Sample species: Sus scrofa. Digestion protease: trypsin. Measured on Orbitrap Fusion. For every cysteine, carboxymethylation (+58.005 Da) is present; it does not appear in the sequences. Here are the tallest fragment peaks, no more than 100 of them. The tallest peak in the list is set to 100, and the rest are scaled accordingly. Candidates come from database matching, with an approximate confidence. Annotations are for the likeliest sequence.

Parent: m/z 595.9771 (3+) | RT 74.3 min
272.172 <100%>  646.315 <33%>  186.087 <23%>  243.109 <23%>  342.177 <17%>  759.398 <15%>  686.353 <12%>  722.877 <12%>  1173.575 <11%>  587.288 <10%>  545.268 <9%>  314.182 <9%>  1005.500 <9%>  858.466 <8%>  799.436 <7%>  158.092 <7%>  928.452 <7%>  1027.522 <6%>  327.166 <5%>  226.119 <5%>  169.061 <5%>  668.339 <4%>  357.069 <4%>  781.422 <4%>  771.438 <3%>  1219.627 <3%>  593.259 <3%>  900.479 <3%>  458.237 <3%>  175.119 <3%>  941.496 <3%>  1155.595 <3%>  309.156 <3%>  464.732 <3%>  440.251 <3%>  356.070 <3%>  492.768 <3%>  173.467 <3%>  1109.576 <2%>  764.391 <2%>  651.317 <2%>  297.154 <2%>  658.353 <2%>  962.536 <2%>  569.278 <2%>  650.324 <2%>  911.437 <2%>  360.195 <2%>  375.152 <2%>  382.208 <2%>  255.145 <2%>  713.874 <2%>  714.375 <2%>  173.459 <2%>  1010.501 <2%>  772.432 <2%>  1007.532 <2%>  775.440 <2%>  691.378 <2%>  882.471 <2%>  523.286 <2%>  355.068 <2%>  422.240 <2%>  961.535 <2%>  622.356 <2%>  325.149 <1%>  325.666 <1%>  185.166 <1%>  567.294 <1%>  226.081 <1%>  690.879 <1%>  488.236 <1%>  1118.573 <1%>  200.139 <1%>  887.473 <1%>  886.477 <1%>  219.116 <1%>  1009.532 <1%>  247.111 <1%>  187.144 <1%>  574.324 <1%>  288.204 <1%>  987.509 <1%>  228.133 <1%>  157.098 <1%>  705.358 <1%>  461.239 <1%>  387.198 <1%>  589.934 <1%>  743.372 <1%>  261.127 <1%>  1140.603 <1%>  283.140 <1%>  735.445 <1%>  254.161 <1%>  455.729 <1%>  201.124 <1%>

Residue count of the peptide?
17 residues long.

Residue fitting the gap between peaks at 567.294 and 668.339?
Taking the difference yields 101.045, in agreement with threonine (T), residue mass 101.048.

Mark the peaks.
* 175.119 = y1 +R
* 272.172 = y2 +P
* 387.198 = y3 +D
* 458.237 = y4 +A
* 545.268 = y5 +S
* 646.315 = y6 +T
* 759.398 = y7 +I
* 858.466 = y8 +V
* 1005.500 = y9 +M(ox)
* 1219.627 = y11 +TL
* 722.877 = y13++ +PQ
* 186.087 = b2 +NA
* 243.109 = b3 +G
* 342.177 = b4 +V
* 567.294 = b6 +PQ
* 668.339 = b7 +T
* 781.422 = b8 +L
* 928.452 = b9 +M(ox)
* 1027.522 = b10 +V
* 1140.603 = b11 +I
* 254.161 = y2-H2O
* 255.145 = y2-NH3
* 690.879 = y13-CH4SO++
* 713.874 = y13-H2O++
* 169.061 = b2-NH3
* 226.081 = b3-NH3
* 325.149 = b4-NH3
* 650.324 = b7-H2O
* 764.391 = b8-NH3
* 911.437 = b9-NH3
* 1010.501 = b10-NH3
* 158.092 = a2
* 314.182 = a4
* 157.098 = int GV
* 219.116 = int M(ox)V-CO
* 226.119 = int PQ
* 228.133 = int AGV
* 247.111 = int M(ox)V
* 261.127 = int LM(ox)
* 309.156 = int PQT-H2O
* 327.166 = int PQT
* 360.195 = int LM(ox)V
* 375.152 = int TSAD
* 382.208 = int GVPQ
* 440.251 = int PQTL
* 461.239 = int TLM(ox)V
* 587.288 = int PQTLM(ox)
* 686.353 = int PQTLM(ox)V
* 691.378 = y13-CH4SO++ 13C
* 714.375 = y13-H2O++ 13C

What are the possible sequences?
NAGVPQTLM(ox)VITSADPR - 99%

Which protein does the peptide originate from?
Collagen alpha-5(VI) chain (COL6A5, A0A8D1H7U8), residues 1097 to 1113 (not unique: other genes encoding it, 12).

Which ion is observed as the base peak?
That's y2 at m/z 272.172, in other words the last 2 residues (PR), charge 1+.